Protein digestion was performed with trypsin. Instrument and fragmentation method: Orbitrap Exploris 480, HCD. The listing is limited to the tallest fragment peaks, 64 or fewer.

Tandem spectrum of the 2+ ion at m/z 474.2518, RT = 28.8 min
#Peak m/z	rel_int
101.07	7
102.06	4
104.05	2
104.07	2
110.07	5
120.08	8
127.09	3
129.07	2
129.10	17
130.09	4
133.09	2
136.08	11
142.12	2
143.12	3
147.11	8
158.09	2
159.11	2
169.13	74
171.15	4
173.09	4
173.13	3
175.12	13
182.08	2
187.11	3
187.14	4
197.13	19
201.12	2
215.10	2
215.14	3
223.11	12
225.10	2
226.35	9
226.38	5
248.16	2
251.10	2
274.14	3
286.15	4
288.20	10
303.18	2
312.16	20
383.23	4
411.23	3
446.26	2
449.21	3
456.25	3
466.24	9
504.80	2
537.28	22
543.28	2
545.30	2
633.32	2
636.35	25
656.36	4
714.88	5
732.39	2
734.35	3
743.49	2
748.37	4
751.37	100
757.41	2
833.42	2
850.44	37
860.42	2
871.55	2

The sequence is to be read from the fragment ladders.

The precursor m/z of 474.2518 at charge 2+ translates to a neutral mass of 946.489 Da.

y series, read from the C-terminus, beginning at water plus a proton (19.018):
y1 175.12: +156.10 = R
y2 303.18: +128.06 = Q
y3 466.24: +163.06 = Y
y4 537.28: +71.04 = A
y5 636.35: +99.07 = V
y6 751.37: +115.02 = D
y7 850.44: +99.07 = V
Step from the final y ion to the whole peptide (MH+): 97.06 = P

From a start of one proton (1.007), the b ions read from the N-terminal end:
b2 197.13: +196.12 = a gap that fits P + V (order open)
b3 312.16: +115.03 = D
b4 411.23: +99.07 = V

Result: PVDVAYQR, 946.487 Da (calculated).

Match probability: 99%
Fragment ions: 751.37 -> y(6), 169.13 -> a(2), 850.44 -> y(7), 636.35 -> y(5), 537.28 -> y(4), 312.16 -> b(3), 197.13 -> b(2), 175.12 -> y(1), 136.08 -> Y immonium, 466.24 -> y(3), 101.07 -> Q immonium, 383.23 -> a(4), 449.21 -> y(3)-NH3, 411.23 -> b(4), 734.35 -> y(6)-NH3, 187.11 -> int. VD-CO, 303.18 -> y(2), 215.10 -> int. VD, 833.42 -> y(7)-NH3, 158.09 -> y(1)-NH3